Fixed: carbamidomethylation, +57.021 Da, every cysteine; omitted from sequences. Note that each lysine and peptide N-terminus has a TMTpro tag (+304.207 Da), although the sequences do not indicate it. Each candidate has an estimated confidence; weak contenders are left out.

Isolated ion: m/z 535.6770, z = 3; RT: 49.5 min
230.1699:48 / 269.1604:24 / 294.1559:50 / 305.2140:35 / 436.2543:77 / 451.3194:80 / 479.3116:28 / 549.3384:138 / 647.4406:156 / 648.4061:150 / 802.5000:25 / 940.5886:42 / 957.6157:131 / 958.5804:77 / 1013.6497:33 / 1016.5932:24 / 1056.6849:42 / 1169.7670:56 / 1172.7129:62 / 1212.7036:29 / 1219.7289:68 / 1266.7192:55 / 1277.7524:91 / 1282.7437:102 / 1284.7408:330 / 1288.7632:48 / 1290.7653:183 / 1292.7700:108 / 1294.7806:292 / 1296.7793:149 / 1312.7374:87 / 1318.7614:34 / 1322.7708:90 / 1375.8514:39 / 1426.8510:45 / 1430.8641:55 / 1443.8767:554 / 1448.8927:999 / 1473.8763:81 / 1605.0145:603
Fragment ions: 1605.0145 precursor; 647.4406 y3; 648.4061 b3; 549.3384 b2; 957.6157 y6; 451.3194 y1; 436.2543 b1; 958.5804 b6; 1169.7670 y8; 1056.6849 y7; 305.2140 whole tag; 479.3116 y6^2+
First choice: MLVPGRPVK
Certainty: 99%
Lower-ranked matches: nothing close
Chemical formula: C61[13C]14H131N15[15N]4O16S
Error: -0.1 ppm
Backbone bonds with an ion: 5 of 8
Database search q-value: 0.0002
From protein: Dmx-like 2 (Dmxl2, F1M3W5)
Position in protein: 2421-2429
Organism: Rattus norvegicus

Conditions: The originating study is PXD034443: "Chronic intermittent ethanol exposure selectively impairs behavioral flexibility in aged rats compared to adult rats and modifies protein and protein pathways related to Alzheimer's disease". The sample was taken from Rattus norvegicus. Recorded for this sample: material: hippocampus; time: young adult (8 weeks old at start); tmt mix: ethanol gavage and water gavage rats; fraction: 24. Digested with trypsin. Mass spectrometer used: Q Exactive HF.